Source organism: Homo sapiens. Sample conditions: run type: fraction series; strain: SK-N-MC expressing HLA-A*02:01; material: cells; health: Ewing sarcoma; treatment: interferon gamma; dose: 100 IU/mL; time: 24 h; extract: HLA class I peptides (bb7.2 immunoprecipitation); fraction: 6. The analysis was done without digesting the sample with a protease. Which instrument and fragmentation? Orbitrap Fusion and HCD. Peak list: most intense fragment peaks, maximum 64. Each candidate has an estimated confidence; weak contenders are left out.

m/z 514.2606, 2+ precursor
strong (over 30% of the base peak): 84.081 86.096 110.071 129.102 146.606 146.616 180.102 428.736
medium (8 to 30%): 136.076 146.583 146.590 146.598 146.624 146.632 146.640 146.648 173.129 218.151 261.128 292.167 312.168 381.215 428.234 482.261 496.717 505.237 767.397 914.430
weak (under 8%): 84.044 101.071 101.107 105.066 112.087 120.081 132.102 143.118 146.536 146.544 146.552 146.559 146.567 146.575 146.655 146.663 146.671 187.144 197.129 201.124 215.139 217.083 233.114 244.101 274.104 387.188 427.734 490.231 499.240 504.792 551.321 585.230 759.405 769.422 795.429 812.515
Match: LM[Oxidation]SEGLYKA, 99%
Modifications: oxidation on M2 | Formula: C45H74N10O15S | Monoisotopic mass: 1026.5056 Da | Bonds covered: 5 of 8 | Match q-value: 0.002
Fragment annotation:
* 84.044 = imm E-H2O
* 84.081 = imm K-NH3
* 86.096 = imm L/I
* 101.107 = imm K
* 136.076 = imm Y
* 197.129 = b2-CH4SO
* 201.124 = y2-NH3
* 218.151 = y2
* 261.128 = b2
* 381.215 = y3
* 482.261 = precursor-CH4SO++
* 551.321 = y5
* 767.397 = y7
* 914.430 = y8